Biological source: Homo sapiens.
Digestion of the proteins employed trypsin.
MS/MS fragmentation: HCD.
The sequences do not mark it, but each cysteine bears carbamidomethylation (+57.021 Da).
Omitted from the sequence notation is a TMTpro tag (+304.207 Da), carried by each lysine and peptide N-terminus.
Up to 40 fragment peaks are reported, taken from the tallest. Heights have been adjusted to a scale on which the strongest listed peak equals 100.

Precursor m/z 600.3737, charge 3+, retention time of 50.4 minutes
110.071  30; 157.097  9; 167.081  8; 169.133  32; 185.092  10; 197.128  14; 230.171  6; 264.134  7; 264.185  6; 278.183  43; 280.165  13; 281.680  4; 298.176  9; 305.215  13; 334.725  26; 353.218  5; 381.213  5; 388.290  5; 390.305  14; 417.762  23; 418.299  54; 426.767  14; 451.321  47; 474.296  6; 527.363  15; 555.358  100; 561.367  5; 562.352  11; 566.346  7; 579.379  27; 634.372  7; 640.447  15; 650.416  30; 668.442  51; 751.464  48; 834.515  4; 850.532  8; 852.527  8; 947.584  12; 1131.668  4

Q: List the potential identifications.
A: IHLPSPVTAQK - 0.99

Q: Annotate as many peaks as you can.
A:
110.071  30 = immonium H; 157.097  9 = internal PS-CO; 167.081  8 = internal PS-H2O; 169.133  32 = internal PV-CO; 185.092  10 = internal PS; 197.128  14 = internal PV; 230.171  6 = unknown; 264.134  7 = unknown; 264.185  6 = unknown; 278.183  43 = b2²⁺; 280.165  13 = internal LPS-H2O; 281.680  4 = y2-NH3²⁺; 298.176  9 = internal LPS; 305.215  13 = whole tag; 334.725  26 = b3²⁺; 353.218  5 = unknown; 381.213  5 = internal PSPV; 388.290  5 = unknown; 390.305  14 = a1; 417.762  23 = b5-H2O²⁺; 418.299  54 = b1; 426.767  14 = b5²⁺; 451.321  47 = y1; 474.296  6 = y6²⁺; 527.363  15 = a2; 555.358  100 = b2; 561.367  5 = y2-H2O; 562.352  11 = y2-NH3; 566.346  7 = unknown; 579.379  27 = y2; 634.372  7 = unknown; 640.447  15 = a3; 650.416  30 = y3; 668.442  51 = b3; 751.464  48 = y4; 834.515  4 = b5-H2O; 850.532  8 = y5; 852.527  8 = b5; 947.584  12 = y6; 1131.668  4 = y8

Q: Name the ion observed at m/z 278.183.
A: m/z 278.183 is labelled b2²⁺, which refers to the first 2 residues (IH), charge 2+.